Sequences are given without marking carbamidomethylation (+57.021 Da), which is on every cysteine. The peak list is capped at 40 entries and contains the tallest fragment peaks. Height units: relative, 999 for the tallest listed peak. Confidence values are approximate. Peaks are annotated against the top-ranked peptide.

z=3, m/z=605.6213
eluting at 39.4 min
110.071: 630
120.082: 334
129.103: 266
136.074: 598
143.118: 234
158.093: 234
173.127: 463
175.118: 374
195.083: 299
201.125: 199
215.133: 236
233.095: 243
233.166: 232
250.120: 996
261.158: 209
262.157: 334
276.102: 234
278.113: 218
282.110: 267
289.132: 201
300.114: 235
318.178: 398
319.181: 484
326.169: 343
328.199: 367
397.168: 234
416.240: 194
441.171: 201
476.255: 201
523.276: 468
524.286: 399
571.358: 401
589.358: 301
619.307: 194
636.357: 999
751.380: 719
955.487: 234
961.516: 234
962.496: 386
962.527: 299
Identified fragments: 110.07 imm. H | 136.07 imm. Y | 158.09 y1-NH3 | 175.12 y1 | 250.12 a2 | 278.11 b2 | 326.17 int DPI | 397.17 int PSDP | 441.17 b3 | 523.28 y4 | 636.36 y5 | 751.38 y6 | 961.52 y8
Top candidate: NYYNPSDPIDIPNHR [0.99]
Modified residues: none | Monoisotopic mass: 1813.8384 Da | Cleavages seen: 7 of 14 | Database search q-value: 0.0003 | Protein: Piwi-like protein 1 (Piwil1, Q9JMB7)

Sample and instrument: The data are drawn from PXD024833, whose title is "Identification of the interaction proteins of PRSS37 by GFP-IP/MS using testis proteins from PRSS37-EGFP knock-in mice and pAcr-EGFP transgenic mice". Taxonomy: Mus musculus. Protease: trypsin. Measured on TripleTOF 5600.